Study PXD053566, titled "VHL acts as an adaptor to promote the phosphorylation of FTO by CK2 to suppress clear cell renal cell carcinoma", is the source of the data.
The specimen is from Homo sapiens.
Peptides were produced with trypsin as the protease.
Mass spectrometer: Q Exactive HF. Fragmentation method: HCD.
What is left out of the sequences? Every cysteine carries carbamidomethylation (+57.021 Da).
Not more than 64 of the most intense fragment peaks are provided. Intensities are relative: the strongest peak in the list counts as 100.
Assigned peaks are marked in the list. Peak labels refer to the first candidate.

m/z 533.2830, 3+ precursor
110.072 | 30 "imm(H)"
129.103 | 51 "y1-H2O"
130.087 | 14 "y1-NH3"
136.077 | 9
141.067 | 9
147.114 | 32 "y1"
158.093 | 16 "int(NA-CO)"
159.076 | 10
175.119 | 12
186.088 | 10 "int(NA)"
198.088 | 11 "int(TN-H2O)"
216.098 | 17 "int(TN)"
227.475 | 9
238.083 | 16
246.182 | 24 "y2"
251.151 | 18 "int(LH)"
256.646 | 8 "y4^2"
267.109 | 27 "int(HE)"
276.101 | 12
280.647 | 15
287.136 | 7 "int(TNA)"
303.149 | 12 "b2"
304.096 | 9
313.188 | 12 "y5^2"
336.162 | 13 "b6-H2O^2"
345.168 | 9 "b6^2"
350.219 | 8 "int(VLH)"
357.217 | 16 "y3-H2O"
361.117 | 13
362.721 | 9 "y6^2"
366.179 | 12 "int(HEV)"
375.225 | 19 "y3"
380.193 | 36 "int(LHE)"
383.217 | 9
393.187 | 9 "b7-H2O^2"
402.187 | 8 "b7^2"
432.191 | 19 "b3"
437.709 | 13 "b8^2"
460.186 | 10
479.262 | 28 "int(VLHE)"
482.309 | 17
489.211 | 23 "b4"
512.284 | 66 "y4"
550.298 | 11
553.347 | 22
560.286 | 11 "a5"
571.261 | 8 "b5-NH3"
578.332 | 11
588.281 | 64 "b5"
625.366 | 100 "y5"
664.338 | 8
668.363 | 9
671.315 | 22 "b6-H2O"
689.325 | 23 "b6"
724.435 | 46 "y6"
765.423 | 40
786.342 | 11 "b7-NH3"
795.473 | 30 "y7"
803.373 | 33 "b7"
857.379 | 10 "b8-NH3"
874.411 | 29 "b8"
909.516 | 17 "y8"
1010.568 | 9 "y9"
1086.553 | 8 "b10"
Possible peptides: {"[+43.0058]-KMEGVTNAVLHEVK": "85%"}
Mods: carbamylation on the N-terminus
Molecular formula: C68H116N20O22S
Calculated monoisotopic mass: 1596.8294 Da
Mass error: -1.4 ppm
Backbone bonds with an ion: 12 of 13
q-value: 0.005
From protein: Alpha-ketoglutarate-dependent dioxygenase FTO (FTO, Q9C0B1)
Position in protein: 409-422